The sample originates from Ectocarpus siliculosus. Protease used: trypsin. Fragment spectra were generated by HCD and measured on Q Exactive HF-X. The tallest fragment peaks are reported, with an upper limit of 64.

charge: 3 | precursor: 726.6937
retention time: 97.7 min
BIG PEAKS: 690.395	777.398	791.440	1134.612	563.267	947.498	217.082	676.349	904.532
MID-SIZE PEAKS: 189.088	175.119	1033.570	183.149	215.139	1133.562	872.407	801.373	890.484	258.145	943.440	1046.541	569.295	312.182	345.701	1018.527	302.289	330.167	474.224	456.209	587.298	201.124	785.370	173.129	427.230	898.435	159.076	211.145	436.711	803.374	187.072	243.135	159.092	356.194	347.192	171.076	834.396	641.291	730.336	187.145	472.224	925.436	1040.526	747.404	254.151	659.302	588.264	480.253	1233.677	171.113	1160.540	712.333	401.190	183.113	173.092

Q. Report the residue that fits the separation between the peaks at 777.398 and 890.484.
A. The interval measures 113.086 and matches leucine or isoleucine (L/I), residue mass 113.084.

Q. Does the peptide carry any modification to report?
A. Negative.

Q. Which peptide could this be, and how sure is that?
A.
1. SESGLLSELEDAGLTLSEAEK	high

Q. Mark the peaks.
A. 189.088 -> a(2); 217.082 -> b(2); 258.145 -> y(2)-18; 330.167 -> y(3)-17; 347.192 -> y(3); 456.209 -> b(5)-18; 474.224 -> b(5); 563.267 -> y(5); 569.295 -> b(6)-18; 587.298 -> b(6); 676.349 -> y(6); 777.398 -> y(7); 785.370 -> b(8)-18; 803.374 -> b(8); 890.484 -> y(8); 898.435 -> b(9)-18; 947.498 -> y(9); 1018.527 -> y(10); 1133.562 -> y(11); 1160.540 -> b(11)

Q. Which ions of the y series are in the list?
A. y3, y5, y6, y7, y8, y9, y10 and y11.

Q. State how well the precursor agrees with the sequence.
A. Error +0.3 ppm vs. calculated m/z 726.6935.